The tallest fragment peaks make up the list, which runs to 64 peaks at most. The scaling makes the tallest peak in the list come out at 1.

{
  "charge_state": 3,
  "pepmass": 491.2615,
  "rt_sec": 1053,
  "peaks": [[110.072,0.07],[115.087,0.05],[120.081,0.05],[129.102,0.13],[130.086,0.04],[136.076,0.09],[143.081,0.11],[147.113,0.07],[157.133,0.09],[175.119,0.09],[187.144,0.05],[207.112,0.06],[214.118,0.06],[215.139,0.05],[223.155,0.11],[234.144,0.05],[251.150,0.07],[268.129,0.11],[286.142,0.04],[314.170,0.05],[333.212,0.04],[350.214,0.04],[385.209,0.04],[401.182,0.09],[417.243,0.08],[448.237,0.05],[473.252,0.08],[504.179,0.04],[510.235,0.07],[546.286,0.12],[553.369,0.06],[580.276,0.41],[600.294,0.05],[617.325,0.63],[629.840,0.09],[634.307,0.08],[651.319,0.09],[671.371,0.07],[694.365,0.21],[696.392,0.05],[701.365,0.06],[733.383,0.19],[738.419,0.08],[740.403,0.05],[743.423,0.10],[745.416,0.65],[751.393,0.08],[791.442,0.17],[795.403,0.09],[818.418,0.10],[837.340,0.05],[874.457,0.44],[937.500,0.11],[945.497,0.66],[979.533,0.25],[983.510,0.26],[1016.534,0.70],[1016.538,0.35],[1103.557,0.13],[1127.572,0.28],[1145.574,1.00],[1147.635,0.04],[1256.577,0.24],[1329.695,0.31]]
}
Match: AAAIEAAEKAELER [99%]
Modified residues: none
Elemental formula: C62H106N18O23
Mass error: -3.5 ppm
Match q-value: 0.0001
Protein match: Peptidase M16C associated domain-containing protein (CHLRE_01g020918v5, A0A2K3E651)
Neutral mass: 1470.763 Da
Matched peaks: a2 115.087, b2 143.081, y1 175.119, b3 214.118, int AIE 314.170, int AAIE 385.209, y3 417.243, y8^2 473.252, y4 546.286, y5-17 600.294, y5 617.325, y11^2 629.840, y6 745.416, y7 874.457, y8 945.497, y9 1016.538, y10-18 1127.572, y10 1145.574, y12 1329.695

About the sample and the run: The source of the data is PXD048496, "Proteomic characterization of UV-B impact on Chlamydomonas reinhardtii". Biological source: Chlamydomonas reinhardtii. Proteolysis was carried out with trypsin. The instrument in this experiment was Q Exactive HF.